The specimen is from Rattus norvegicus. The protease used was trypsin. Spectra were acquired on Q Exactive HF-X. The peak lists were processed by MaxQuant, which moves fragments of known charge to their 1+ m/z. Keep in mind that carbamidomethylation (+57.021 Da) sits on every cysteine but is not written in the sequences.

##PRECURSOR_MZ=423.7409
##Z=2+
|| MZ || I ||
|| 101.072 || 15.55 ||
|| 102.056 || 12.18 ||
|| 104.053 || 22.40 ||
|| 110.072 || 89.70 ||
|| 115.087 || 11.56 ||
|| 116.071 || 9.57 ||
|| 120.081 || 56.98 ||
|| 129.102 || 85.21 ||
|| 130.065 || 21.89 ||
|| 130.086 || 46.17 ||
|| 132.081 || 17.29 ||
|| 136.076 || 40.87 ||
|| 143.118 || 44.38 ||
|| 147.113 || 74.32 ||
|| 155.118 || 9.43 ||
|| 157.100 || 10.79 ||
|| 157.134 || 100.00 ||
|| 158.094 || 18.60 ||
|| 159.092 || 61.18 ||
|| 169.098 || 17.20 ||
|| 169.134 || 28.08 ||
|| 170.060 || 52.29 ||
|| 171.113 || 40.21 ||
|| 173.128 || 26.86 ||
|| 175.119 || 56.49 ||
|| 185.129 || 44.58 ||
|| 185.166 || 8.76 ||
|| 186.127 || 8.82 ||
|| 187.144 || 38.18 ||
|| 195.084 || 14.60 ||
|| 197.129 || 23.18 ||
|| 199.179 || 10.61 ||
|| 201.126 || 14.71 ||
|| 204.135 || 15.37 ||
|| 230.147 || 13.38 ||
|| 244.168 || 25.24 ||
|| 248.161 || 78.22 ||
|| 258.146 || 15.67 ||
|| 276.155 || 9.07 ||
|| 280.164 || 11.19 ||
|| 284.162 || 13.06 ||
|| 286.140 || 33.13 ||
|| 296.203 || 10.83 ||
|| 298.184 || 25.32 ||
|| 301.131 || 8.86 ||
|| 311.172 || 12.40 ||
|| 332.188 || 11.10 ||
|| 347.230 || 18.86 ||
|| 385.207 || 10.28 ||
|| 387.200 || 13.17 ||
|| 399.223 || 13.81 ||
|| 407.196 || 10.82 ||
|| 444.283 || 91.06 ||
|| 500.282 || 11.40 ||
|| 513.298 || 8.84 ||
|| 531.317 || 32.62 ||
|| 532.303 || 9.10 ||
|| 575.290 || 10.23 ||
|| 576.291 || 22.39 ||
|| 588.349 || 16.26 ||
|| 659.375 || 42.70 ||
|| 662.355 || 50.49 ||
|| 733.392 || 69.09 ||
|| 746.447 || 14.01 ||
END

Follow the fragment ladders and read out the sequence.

Precursor m/z 423.7409, charge 2+, neutral mass 845.467 Da.

y ladder (C-terminus first), start = water + proton (19.018):
y1 147.113: +128.095 = K
y2 248.161: +101.048 = T
y3 347.230: +99.069 = V
y4 444.283: +97.053 = P
y5 531.317: +87.034 = S
y6 662.355: +131.038 = M
y7 733.392: +71.037 = A
From the last y ion up to MH+: 113.08 = L/I

The peptide matched here is IAMSPVTK; its mass is calculated as 845.468 Da. Telling L from I takes more than these masses.

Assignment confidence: very strong
Fragment annotation:
147.113	y1
248.161	y2
347.230	y3
444.283	y4
531.317	y5
662.355	y6
733.392	y7
185.129	b2
129.102	y1-18
130.086	y1-17
230.147	y2-18
513.298	y5-18
157.134	a2
284.162	internal-SPV
385.207	internal-SPVT
104.053	immonium M